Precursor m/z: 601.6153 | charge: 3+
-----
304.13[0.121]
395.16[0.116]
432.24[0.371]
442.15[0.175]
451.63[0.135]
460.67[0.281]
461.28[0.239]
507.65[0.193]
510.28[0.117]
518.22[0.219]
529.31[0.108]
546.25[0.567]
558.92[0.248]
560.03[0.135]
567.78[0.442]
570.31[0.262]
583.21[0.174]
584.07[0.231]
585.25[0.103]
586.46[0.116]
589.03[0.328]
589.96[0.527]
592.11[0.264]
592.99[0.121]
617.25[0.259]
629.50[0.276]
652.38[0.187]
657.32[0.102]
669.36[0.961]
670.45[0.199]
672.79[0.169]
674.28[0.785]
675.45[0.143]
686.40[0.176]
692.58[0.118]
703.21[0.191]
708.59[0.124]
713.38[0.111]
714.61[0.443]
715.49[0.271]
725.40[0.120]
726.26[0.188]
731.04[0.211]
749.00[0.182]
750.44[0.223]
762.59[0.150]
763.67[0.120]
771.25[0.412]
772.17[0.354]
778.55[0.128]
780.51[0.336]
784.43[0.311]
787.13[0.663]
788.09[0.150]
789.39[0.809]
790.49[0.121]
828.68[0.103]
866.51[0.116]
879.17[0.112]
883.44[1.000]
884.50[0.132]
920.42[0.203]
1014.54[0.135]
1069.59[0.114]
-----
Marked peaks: y2 +ER at 304.13, y4 +GA at 432.24, y5 +N at 546.25, y7 +GA at 674.28, y8 +D at 789.39, y8(2+) at 395.16, y9 +M at 920.42, y9(2+) at 460.67, y10(2+) +V at 510.28, y11(2+) +D at 567.78, y14(2+) +NLV at 731.04, y15(2+) +V at 780.51, b5 at 570.31, b6 +V at 669.36, b7 +D at 784.43, b8 +V at 883.44, b8(2+) at 442.15, b9 +M at 1014.54, b12(2+) +DGA at 629.50, b13(2+) +N at 686.40, b14(2+) +G at 714.61, b15(2+) +A at 750.44, y7-17 at 657.32, b6-17 at 652.38, y6 or y12(2+) at 617.25, b6 isotope at 670.45, y7 isotope at 675.45, y8 isotope at 790.49, b8 isotope at 884.50
Top candidate: DQVNLVDVMDGANGAER [99%]
PTMs: none; Molecular formula: C72H119N23O29S; Mass error: -1.3 ppm; Share of listed intensity explained: 57%; Bond coverage: 12 of 16; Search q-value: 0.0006; From protein: Glucose-6-phosphate isomerase (pgi, A0A1M5WR47); Protein positions: 21-37; Protein's organism: Butyrivibrio fibrisolvens

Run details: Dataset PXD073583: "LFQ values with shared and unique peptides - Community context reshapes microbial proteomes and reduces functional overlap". Cleaved with trypsin. Ions fragmented via CID. Expect fragment mass errors of up to 0.5 m/z.